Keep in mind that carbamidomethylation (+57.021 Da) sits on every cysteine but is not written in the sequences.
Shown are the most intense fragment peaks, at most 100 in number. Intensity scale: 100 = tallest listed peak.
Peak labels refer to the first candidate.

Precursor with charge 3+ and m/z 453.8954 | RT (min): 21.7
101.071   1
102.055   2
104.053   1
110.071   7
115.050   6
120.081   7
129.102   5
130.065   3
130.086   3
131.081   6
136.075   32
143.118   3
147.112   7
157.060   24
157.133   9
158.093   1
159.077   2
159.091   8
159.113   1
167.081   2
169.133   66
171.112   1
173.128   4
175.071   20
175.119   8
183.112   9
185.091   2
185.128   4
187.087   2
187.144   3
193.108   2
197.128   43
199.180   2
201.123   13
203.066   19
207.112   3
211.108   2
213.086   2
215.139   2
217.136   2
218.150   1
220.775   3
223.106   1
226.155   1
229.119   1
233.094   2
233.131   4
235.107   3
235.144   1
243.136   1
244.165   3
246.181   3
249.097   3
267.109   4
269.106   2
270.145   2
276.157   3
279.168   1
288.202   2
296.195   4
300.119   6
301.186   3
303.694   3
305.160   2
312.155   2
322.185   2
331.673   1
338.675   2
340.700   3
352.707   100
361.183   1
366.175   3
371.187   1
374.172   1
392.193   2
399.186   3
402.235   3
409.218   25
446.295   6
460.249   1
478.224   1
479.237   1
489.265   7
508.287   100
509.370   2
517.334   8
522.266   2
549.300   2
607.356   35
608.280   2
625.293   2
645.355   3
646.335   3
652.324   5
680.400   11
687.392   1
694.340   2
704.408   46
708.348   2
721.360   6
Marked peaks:
  147.112 y1
  244.165 y2
  301.186 y3
  402.235 y4
  489.265 y5
  652.324 y6
  267.109 b2
  366.175 b3
  522.266 b5
  708.348 b6
  129.102 y1-H2O
  130.086 y1-NH3
  226.155 y2-H2O
  193.108 y4-NH3(2+)
  249.097 b2-H2O
  102.055 a1
  110.071 immonium H
  136.075 immonium Y
  159.091 immonium W
Best match: EHVVGWYSTGPK 0.90
Precursor mass error: +1.8 ppm
Backbone bonds with an ion: 9 of 11
Likely also present: SDPVVSFR, 2+, precursor 453.74. Ions: y1 175.119, b2 203.066, b3 300.119, y2 322.185, b4 399.186, y3 409.218, y4 508.287, y5 607.356, y6 704.408

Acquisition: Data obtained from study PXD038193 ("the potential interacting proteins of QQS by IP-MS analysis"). Sample from Arabidopsis thaliana. The sample: material: anthers; time: flower stage 12-15; genotype: QQS overexpression (35S:QQS-Flag); extract: anti-FLAG immunoprecipitation. Proteins were cut into peptides with trypsin. The fragmentation method was HCD, and the measurements were made on LTQ.